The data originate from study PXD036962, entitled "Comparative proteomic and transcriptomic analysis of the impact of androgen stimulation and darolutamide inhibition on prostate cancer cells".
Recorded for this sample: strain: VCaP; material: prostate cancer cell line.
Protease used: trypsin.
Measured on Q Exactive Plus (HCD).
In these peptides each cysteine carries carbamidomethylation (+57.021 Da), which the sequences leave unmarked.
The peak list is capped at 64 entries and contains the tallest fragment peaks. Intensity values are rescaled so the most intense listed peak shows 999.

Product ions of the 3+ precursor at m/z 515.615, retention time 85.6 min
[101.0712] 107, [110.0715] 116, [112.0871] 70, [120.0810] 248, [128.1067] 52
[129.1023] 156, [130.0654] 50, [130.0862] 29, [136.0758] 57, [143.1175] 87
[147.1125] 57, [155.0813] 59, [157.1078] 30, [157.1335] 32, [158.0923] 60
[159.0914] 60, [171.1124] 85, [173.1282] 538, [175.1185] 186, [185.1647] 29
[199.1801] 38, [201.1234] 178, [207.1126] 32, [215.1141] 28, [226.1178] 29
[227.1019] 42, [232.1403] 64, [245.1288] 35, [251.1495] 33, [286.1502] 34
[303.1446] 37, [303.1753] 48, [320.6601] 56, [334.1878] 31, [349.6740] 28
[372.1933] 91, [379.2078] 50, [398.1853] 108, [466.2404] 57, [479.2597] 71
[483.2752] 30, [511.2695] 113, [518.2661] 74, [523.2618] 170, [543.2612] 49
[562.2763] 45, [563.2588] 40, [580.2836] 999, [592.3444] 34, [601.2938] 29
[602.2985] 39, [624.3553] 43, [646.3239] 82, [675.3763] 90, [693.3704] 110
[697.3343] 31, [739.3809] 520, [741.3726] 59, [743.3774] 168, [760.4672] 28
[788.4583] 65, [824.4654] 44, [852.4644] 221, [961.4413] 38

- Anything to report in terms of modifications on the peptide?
  Yes, the following: oxidation on M1.

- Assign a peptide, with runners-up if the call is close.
  M[+15.9949]LHLLDIIGGSFGR
Assignment confidence: confident, 99%

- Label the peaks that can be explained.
  175.1185 y1, 232.1403 y2, 379.2078 y3, 466.2404 y4, 523.2618 y5, 580.2836 y6, 693.3704 y7, 398.1853 b3, 511.2695 b4, 624.3553 b5, 739.3809 b6, 852.4644 b7, 483.2752 b8²⁺, 157.1078 y1-H2O, 158.0923 y1-NH3, 215.1141 y2-NH3, 562.2763 y6-H2O, 563.2588 y6-NH3, 334.1878 b3-CH4SO, 824.4654 a7, 143.1175 int IG-CO, 171.1124 int IG, 251.1495 int LH, 479.2597 int HLLD, 110.0715 Imm-H, 112.0871 Imm-R-NH3, 120.0810 Imm-F

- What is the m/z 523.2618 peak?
  At m/z 523.2618: y5, corresponding to the last 5 residues (GSFGR), charge 1+.